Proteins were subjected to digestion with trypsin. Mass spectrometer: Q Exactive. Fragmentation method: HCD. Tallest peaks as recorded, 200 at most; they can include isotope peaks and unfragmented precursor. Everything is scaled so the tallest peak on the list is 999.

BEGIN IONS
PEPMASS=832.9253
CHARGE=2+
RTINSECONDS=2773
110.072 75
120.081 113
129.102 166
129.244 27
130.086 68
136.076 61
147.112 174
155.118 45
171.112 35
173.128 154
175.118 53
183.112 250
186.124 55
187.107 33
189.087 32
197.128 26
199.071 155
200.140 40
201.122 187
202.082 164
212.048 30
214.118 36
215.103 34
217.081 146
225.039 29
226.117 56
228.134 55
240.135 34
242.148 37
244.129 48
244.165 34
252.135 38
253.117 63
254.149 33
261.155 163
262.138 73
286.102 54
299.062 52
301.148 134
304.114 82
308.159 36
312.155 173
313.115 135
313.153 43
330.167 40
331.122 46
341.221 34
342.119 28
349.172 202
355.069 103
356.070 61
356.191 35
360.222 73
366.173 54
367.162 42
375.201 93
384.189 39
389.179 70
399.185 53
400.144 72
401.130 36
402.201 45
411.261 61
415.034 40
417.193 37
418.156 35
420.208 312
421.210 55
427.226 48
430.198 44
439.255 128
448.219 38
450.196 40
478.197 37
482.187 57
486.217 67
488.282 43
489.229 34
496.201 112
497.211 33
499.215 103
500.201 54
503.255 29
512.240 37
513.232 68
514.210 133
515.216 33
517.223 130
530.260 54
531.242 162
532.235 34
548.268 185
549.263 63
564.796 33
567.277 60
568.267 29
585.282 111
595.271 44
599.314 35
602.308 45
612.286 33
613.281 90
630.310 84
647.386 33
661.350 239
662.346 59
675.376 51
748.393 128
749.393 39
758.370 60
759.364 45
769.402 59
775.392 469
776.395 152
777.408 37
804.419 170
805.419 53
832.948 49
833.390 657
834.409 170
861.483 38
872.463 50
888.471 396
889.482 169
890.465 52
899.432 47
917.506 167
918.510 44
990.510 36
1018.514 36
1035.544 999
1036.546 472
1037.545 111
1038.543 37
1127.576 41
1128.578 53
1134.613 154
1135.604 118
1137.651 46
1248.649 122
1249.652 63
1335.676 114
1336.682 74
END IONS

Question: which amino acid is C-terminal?
Lysine, i.e. K.

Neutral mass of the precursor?
1663.836 Da, i.e. (m/z − 1.00728) × 2.

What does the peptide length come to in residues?
It has 15 residues.

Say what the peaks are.
120.081 imm(F), 129.102 y1-H2O, 130.086 y1-NH3, 147.112 y1, 173.128 a2, 183.112 b2-H2O, 186.124 internal NV-CO, 189.087 internal SE-CO, 199.071 internal SE-H2O, 200.140 internal LN-CO, 201.122 b2, 202.082 internal SN, 214.118 internal NV, 217.081 internal SE, 228.134 internal LN, 242.148 internal LQ, 244.129 y2-H2O, 262.138 y2, 286.102 internal SES-H2O, 301.148 internal SNV, 304.114 internal SES, 312.155 b3-H2O, 313.115 internal ESN-H2O, 330.167 b3, 331.122 internal ESN, 349.172 y3, 356.191 internal NLQ, 375.201 internal FLN, 399.185 b4-H2O, 402.201 y4-H2O, 417.193 b4, 418.156 internal SESN, 420.208 y4, 421.210 y4 13C, 427.226 internal NLQA, 448.219 internal SNVF, 488.282 internal FLNL, 513.232 b5-H2O, 514.210 b5-NH3, 515.216 b5-NH3 13C, 530.260 y5-H2O, 531.242 b5, 548.268 y5, 602.308 a6, 612.286 b6-H2O, 613.281 b6-NH3, 630.310 b6, 661.350 y6, 758.370 y7-NH3, 775.392 y7, 776.395 y7 13C, 872.463 b8-H2O, 888.471 y8, 889.482 y8 13C, 890.465 b8, 1018.514 y9-NH3, 1035.544 y9, 1036.546 y9 13C, 1037.545 y9 13C2, 1038.543 y9 13C3, 1134.613 y10, 1248.649 y11, 1249.652 y11 13C, 1335.676 y12, 1336.682 y12 13C

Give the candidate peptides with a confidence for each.
LSESNVFLNLQASDK (0.99)